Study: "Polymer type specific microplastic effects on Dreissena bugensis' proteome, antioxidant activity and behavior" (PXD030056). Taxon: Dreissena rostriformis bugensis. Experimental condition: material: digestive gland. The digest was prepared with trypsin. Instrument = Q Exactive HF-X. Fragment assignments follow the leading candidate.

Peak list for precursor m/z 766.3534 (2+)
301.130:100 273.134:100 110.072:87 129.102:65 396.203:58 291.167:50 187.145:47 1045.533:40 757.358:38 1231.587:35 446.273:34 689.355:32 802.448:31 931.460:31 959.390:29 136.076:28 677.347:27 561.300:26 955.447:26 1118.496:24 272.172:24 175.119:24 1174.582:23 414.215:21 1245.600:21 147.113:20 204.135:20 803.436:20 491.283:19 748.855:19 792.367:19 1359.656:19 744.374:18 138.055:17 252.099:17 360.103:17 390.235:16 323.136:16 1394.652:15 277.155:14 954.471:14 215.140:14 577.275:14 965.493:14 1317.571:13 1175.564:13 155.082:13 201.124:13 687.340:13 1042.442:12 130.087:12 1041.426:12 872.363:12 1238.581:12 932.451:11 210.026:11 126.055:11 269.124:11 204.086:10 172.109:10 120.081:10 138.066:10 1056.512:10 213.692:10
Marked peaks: no ion series assigned
Ranked matches: unknown
Precursor neutral mass: 1530.692 Da